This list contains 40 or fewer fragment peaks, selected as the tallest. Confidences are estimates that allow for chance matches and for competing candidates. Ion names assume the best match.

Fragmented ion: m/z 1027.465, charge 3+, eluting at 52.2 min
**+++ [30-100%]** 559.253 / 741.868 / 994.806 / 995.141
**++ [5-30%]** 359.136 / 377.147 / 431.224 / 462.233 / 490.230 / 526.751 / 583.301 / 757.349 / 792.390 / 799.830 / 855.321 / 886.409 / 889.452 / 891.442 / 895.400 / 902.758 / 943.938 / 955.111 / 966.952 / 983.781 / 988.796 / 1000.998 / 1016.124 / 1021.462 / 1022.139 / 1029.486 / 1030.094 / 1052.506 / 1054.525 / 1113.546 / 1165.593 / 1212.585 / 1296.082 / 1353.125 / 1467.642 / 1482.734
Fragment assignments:
m/z 889.452: y8+
m/z 1052.506: y9+ +Y
m/z 1165.593: y10+ +I
m/z 583.301: y10++
m/z 1482.734: y13+ +PGY
m/z 741.868: y13++
m/z 792.390: y14++ +T
m/z 943.938: y17++ +SSE
m/z 1212.585: y22++
m/z 1296.082: y23++ +S(+79.97)
m/z 983.781: y27+++
m/z 377.147: b4+
m/z 490.230: b5+ +I
m/z 855.321: b8+ +S(+79.97)PT
m/z 1467.642: b27++
m/z 359.136: b4-H2O+
m/z 559.253: b6-H3PO4+
m/z 757.349: b8-H3PO4+
m/z 462.233: a5+
m/z 994.806: p-H3PO4+++
m/z 1021.462: p-H2O+++
m/z 431.224: internal-PGYI
m/z 995.141: p-H3PO4+++ 13C
Peptide candidates:
- MSSAIS(+79.97)PTPEISSETPGYIYSSNFHAVK 85%
- none of these 15%
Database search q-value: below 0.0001; Protein match: Isoform 4 of Sorbin and SH3 domain-containing protein 1 (SORBS1, Q9BX66-4); Precursor neutral mass: 3079.373 Da

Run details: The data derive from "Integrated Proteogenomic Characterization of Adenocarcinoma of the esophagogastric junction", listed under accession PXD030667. Material from Homo sapiens was analysed. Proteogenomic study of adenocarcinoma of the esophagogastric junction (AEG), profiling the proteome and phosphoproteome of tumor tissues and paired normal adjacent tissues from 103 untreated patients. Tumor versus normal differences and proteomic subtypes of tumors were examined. Protease used: trypsin. Measurements were performed with autoflex as the instrument.